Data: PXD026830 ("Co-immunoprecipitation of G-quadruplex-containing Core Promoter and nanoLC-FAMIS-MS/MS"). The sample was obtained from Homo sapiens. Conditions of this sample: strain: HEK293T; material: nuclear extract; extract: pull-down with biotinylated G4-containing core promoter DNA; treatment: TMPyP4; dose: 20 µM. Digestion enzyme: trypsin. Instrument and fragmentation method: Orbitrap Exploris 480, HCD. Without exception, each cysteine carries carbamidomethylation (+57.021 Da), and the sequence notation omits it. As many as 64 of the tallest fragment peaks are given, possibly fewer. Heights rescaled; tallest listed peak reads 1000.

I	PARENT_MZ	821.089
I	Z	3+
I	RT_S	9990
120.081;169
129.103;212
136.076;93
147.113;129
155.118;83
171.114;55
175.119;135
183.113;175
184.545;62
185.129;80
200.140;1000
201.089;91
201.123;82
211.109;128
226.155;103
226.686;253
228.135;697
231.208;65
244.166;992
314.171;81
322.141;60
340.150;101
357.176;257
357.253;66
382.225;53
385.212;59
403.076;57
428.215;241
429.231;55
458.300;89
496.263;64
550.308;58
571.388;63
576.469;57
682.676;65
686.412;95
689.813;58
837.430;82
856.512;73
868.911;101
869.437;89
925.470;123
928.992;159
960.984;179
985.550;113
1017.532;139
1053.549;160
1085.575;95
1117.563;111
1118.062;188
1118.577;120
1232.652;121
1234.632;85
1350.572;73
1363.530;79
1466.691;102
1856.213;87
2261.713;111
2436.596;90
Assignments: 147.113 y1, 244.166 y2, 357.253 y3, 458.300 y4, 571.388 y5, 686.412 y6, 856.512 y8, 1232.652 y11, 868.911 y15^2, 925.470 y16^2, 960.984 y17^2, 1017.532 y18^2, 1117.563 y20^2, 228.135 b2, 357.176 b3, 428.215 b4, 129.103 y1-18, 226.155 y2-18, 1118.577 y10-17, 928.992 y17-64^2, 1085.575 y20-64^2, 211.109 b2-17, 340.150 b3-17, 200.140 a2, 171.114 internal AV, 185.129 internal AL, 201.089 internal EA, 314.171 internal LEA, 385.212 internal EALA, 1118.062 y20^2 13C
Proposed peptide: NLEALALDLM[Oxidation]EPEQAVDLTLPK plus a sodium ion in place of a proton (+21.982 Da), site not determined
How sure: probable, 90%
Organism: Homo sapiens